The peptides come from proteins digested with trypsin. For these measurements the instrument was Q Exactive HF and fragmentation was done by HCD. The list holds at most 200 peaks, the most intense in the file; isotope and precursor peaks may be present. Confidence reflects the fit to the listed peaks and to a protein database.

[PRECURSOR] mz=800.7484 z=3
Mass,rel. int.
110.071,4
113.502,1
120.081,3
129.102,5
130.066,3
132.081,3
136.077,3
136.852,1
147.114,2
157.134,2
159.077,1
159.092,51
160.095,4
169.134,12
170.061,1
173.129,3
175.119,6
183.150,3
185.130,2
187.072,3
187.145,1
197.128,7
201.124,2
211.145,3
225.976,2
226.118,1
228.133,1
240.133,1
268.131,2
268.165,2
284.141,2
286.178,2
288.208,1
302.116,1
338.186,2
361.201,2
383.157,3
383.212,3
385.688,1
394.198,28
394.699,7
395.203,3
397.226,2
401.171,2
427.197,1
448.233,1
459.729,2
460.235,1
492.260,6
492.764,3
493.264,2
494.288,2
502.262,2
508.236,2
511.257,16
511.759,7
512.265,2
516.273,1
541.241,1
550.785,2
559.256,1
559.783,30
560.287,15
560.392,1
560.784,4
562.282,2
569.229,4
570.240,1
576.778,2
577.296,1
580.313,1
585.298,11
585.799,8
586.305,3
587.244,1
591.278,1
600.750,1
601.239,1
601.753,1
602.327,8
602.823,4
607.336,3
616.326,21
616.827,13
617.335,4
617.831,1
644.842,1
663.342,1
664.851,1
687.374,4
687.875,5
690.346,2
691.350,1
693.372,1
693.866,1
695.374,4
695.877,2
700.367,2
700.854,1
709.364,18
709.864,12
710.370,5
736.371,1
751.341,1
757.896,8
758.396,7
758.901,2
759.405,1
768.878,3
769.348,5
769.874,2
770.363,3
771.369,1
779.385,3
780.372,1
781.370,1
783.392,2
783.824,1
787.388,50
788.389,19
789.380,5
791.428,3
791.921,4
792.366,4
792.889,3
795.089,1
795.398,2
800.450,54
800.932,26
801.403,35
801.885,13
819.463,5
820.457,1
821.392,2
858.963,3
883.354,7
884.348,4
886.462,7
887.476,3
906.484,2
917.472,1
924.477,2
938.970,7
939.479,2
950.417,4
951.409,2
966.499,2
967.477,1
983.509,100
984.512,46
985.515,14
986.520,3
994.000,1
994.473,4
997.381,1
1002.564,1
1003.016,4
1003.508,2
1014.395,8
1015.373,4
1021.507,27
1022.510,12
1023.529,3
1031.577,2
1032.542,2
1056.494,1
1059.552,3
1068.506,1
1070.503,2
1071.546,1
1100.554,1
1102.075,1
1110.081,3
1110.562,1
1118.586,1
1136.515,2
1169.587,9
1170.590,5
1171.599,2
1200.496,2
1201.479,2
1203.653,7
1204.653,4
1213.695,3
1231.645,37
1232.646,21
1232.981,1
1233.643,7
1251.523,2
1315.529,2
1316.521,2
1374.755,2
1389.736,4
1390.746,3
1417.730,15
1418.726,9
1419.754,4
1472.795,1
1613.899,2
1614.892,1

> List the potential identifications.
TVHRPIDSDPLWPVPQNC[+57.0215]LR (0.99)

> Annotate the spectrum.
110.071 H immonium; 159.092 W immonium; 160.095 W immonium isotope; 169.134 int PV-CO; 173.129 a2; 175.119 y1; 183.150 int PI-CO; 197.128 int PV; 201.124 b2; 211.145 int PI; 226.118 int PQ; 284.141 int WP; 288.208 y2; 338.186 b3; 383.212 int WPV; 385.688 y6-NH3++; 394.198 y6++; 394.699 y6++ isotope; 395.203 y6++ 2nd isotope; 397.226 int PLW; 448.233 y3; 492.260 y8++; 492.764 y8++ isotope; 493.264 y8++ 2nd isotope; 494.288 b4; 511.257 b9++; 511.759 b9++ isotope; 512.265 b9++ 2nd isotope; 550.785 b10-H2O++; 559.783 b10++; 560.287 b10++ isotope; 560.784 b10++ 2nd isotope; 562.282 y4; 576.778 y9-NH3++; 585.298 y9++; 585.799 y9++ isotope; 586.305 y9++ 2nd isotope; 616.326 b11++; 616.827 b11++ isotope; 690.346 y5; 691.350 y5 isotope; 700.367 b12-H2O++; 700.854 b12-NH3++; 709.364 b12++; 709.864 b12++ isotope; 710.370 b12++ 2nd isotope; 757.896 b13++; 758.396 b13++ isotope; 758.901 b13++ 2nd isotope; 759.405 b13++ 3rd isotope; 770.363 y6-NH3; 771.369 y6-NH3 isotope; 787.388 y6; 788.389 y6 isotope; 886.462 y7; 906.484 b8; 966.499 y8-NH3; 983.509 y8; 984.512 y8 isotope; 985.515 y8 2nd isotope; 986.520 y8 3rd isotope; 1021.507 b9; 1022.510 b9 isotope; 1023.529 y17-NH3++; 1100.554 y18++; 1169.587 y9; 1170.590 y9 isotope; 1171.599 y9 2nd isotope; 1203.653 a11; 1204.653 a11 isotope; 1231.645 b11; 1232.646 b11 isotope; 1233.643 b11 2nd isotope; 1389.736 a12; 1390.746 a12 isotope; 1417.730 b12; 1418.726 b12 isotope

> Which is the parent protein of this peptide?
SMB domain-containing protein (F2P81_022948, A0A6A4RNN6), residues 622 to 641 (other genes whose proteins hold it: 1).